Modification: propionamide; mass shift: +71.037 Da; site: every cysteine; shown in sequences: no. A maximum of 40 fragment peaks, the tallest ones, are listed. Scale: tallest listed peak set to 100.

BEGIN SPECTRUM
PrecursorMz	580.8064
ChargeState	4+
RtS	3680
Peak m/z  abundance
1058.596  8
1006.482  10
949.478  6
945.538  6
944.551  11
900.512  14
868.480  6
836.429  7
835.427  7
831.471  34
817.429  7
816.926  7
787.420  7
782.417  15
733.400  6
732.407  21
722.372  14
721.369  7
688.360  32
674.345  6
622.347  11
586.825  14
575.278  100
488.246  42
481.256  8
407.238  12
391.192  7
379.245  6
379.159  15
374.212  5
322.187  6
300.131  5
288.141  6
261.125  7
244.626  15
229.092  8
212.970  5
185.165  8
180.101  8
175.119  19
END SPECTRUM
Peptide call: VIGHPDIVINNAAGNFISPSER, probability 99%
Modifications: none
Formula: C102H162N30O32
Calculated monoisotopic mass: 2319.1971 Da
Mass error: -0.3 ppm
Share of listed intensity explained: 75%
Cleavages seen: 15 of 21
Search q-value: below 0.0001
Peaks accounted for: 175.119 (y1); 185.165 (a2); 229.092 (internal NN); 244.626 (y4^2); 288.141 (y5^2); 300.131 (internal NNA); 379.245 (a4); 391.192 (y3); 407.238 (b4); 488.246 (y4); 575.278 (y5); 586.825 (b11^2); 622.347 (b12^2); 688.360 (y6); 732.407 (b7); 816.926 (b16^2); 817.429 (y7-H2O); 831.471 (b8); 835.427 (y7); 836.429 (y7 isotope); 944.551 (b9); 949.478 (y8); 1006.482 (y9); 1058.596 (b10)

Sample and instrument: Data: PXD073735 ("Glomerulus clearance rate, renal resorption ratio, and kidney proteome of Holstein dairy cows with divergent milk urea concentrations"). organism=Bos taurus. Sample conditions: strain: German Holstein; material: kidney cortex and medulla; medium: total mixed ration, 15% crude protein. Cleaved with trypsin. The instrument in this experiment was Q Exactive HF.